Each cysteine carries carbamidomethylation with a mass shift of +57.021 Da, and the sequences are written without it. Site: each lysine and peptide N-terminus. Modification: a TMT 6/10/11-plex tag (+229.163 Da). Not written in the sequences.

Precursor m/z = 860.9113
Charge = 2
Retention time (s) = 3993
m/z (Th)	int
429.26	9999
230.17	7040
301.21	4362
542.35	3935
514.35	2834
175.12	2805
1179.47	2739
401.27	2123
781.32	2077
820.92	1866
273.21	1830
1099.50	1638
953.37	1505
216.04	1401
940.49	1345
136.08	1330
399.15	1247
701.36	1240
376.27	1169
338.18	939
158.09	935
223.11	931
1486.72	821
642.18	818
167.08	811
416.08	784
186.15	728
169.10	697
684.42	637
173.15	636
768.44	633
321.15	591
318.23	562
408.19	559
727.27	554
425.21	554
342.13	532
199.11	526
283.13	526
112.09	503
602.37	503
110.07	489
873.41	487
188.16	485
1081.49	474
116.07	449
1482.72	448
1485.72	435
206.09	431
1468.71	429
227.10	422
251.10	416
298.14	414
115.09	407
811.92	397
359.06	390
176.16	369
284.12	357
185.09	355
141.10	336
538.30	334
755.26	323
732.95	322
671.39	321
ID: AQIPEGDY(+79.97)LSYR
Est. probability: 0.99
Modifications: phosphorylation on Y8 | Precursor mass error: +0.5 ppm | Explained intensity: 74% | Bond coverage: 9 of 11 | Protein's organism: Homo sapiens
Ions assigned: 175.12: y1, 338.18: y2, 425.21: y3, 538.30: y4, 781.32: y5, 953.37: y7, 1179.47: y9, 301.21: b1, 429.26: b2, 542.35: b3, 768.44: b5, 940.49: b7, 158.09: y1-17, 321.15: y2-17, 408.19: y3-17, 273.21: a1, 401.27: a2, 514.35: a3, 811.92: prec-98^2+, 199.11: int(PE-28), 223.11: int(SY-28), 227.10: int(PE), 251.10: int(SY), 284.12: int(PEG), 359.06: int(DY(+79.97)), 399.15: int(PEGD), 416.08: int(GDY(+79.97)), 642.18: int(PEGDY(+79.97)), 755.26: int(PEGDY(+79.97)L), 112.09: immonium R-17, 136.08: immonium Y, 216.04: immonium Y(ph), 230.17: tag ion

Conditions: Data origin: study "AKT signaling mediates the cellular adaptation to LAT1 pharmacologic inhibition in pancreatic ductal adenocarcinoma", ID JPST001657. Taxon: Homo sapiens. For digestion, trypsin was used. Acquired on Q Exactive.